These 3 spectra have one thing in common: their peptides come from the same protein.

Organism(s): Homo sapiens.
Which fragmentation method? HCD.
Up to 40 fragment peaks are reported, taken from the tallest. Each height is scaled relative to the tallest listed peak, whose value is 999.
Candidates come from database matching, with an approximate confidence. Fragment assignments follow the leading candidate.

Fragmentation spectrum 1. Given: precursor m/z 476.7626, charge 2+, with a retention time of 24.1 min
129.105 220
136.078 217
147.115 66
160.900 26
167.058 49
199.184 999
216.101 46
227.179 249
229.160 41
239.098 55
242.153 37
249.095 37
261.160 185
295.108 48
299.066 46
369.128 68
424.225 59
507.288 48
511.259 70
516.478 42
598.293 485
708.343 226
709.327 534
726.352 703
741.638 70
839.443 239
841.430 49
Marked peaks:
* 129.105 = y(1)-H2O
* 136.078 = imm(Y)
* 147.115 = y(1)
* 199.184 = a(2)
* 216.101 = internal QS
* 227.179 = b(2)
* 242.153 = internal LQ
* 261.160 = y(2)
* 424.225 = y(3)
* 511.259 = y(4)
* 598.293 = y(5)
* 708.343 = y(6)-H2O
* 709.327 = y(6)-NH3
* 726.352 = y(6)
* 839.443 = y(7)
Best match: LLQSSYNK
Confidence: very strong

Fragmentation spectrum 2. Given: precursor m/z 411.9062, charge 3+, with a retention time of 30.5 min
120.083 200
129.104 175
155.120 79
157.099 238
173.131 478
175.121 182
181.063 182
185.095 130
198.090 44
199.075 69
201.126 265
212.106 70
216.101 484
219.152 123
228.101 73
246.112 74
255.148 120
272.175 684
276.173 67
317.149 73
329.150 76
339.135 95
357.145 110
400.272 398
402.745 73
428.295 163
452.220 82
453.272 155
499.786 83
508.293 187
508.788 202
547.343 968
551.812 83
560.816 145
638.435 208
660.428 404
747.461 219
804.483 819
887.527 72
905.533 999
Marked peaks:
* 120.083 = imm(F)
* 173.131 = a(2)
* 175.121 = y(1)
* 198.090 = internal SQ-H2O
* 201.126 = b(2)
* 216.101 = internal SQ
* 228.101 = internal TGS-H2O
* 246.112 = internal TGS
* 255.148 = y(2)-NH3
* 272.175 = y(2)
* 276.173 = internal FK
* 317.149 = internal SQT
* 400.272 = y(3)
* 402.745 = y(7) 2+
* 453.272 = y(8) 2+
* 508.293 = y(9)-H2O 2+
* 508.788 = y(9)-NH3 2+
* 547.343 = y(4)
* 551.812 = y(10)-H2O 2+
* 560.816 = y(10) 2+
* 660.428 = y(5)
* 747.461 = y(6)
* 804.483 = y(7)
* 887.527 = y(8)-H2O
* 905.533 = y(8)
Best match: LSQTGSLFKPR
Confidence: very strong

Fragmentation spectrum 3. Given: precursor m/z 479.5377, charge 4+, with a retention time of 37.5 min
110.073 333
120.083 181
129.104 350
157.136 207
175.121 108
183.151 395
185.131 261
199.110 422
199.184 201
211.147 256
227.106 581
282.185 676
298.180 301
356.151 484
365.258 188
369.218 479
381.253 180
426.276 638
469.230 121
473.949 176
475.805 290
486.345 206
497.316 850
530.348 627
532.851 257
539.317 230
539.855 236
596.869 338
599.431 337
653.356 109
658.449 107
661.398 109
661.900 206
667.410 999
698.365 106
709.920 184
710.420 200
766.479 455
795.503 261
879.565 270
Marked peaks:
* 110.073 = imm(H)
* 129.104 = y(1)-H2O
* 157.136 = internal IA-CO
* 183.151 = internal PI-CO
* 185.131 = internal IA
* 199.110 = b(2)-NH3
* 211.147 = internal PI
* 227.106 = internal PE
* 282.185 = internal PIA
* 298.180 = internal SPI
* 356.151 = internal PEE
* 369.218 = internal SPIA
* 426.276 = b(4)
* 475.805 = y(8) 2+
* 497.316 = b(5)
* 530.348 = y(4)
* 596.869 = y(10) 2+
* 653.356 = internal PEELAL
* 661.398 = y(11) 2+
* 667.410 = y(5)
* 709.920 = y(12) 2+
* 710.420 = y(12) 2+ isotope
* 766.479 = y(6)
* 879.565 = y(7)
Best match: KSPIAPEELALVHNLRK
Confidence: very strong

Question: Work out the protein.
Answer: Small ribosomal subunit protein mS29 (DAP3, P51398).

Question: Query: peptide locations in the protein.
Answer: LLQSSYNK (168-175), KSPIAPEELALVHNLRK (279-295), LSQTGSLFKPR (310-320).

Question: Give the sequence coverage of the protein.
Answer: Residues covered: 36; residues in the protein: 398; coverage: 9%.